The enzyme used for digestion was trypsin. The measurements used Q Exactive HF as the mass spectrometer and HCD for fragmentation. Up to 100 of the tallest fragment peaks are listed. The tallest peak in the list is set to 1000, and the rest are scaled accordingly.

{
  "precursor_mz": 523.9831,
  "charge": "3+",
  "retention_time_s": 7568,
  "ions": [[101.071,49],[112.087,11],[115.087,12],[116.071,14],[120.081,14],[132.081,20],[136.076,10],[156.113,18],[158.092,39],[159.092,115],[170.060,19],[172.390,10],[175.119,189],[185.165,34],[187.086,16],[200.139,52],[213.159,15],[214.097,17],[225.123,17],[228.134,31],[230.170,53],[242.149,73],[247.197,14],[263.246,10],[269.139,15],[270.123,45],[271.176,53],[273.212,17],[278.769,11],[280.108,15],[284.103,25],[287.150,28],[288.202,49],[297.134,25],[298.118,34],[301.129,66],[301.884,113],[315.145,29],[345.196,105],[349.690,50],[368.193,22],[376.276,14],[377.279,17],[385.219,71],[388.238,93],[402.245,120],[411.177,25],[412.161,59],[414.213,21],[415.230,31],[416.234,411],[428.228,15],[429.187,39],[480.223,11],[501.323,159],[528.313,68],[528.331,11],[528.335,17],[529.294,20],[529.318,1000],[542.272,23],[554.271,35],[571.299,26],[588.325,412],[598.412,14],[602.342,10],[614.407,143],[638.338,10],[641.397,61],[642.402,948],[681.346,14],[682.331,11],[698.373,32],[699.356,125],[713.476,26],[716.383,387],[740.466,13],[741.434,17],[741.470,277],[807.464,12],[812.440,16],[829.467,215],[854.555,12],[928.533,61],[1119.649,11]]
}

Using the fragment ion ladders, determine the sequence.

The precursor's neutral mass is 1568.927 Da, given m/z 523.9831 and charge 3+.

From a start of water plus a proton (19.018), the y ions read from the C-terminal end:
y1 175.119: +156.101 = R
y2 288.202: +113.083 = L/I
y3 402.245: +114.043 = N
y4 588.325: +186.080 = W
y5 716.383: +128.058 = Q
y6 829.467: +113.084 = L/I
y7 928.533: +99.066 = V
From the end of the y ladder to the whole peptide (MH+): 641.40 = an unread stretch

b ladder, starting at 1.007 for a proton, read from the N-terminus:
b1 345.196: +344.189 = D with the terminal +229.16
b2 416.234: +71.038 = A
b3 529.318: +113.084 = L/I
b4 642.402: +113.084 = L/I
b5 741.470: +99.068 = V
b6 854.555: +113.085 = L/I

The peptide matched here is (+229.16)-DALLVIQWNIR; its mass is calculated as 1568.924 Da. Caveat: nothing in these steps tells L from I.

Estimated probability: 0.99
Assignments: 101.071 = imm. Q | 112.087 = imm. R-NH3 | 158.092 = y_1-NH3 | 159.092 = imm. W | 175.119 = y_1 | 185.165 = internal LV-CO | 200.139 = internal NI-CO | 213.159 = internal LV | 228.134 = internal NI | 230.170 = tag ion | 242.149 = internal IQ | 271.176 = y_2-NH3 | 287.150 = internal QW-CO | 288.202 = y_2 | 301.129 = internal WN | 315.145 = internal QW | 345.196 = b_1 | 385.219 = y_3-NH3 | 388.238 = a_2 | 402.245 = y_3 | 414.213 = internal WNI | 416.234 = b_2 | 428.228 = internal IQW | 429.187 = internal QWN | 501.323 = a_3 | 529.318 = b_3 | 542.272 = internal IQWN | 571.299 = y_4-NH3 | 588.325 = y_4 | 614.407 = a_4 | 642.402 = b_4 | 699.356 = y_5-NH3 | 713.476 = a_5 | 716.383 = y_5 | 741.470 = b_5 | 812.440 = y_6-NH3 | 829.467 = y_6 | 854.555 = b_6 | 928.533 = y_7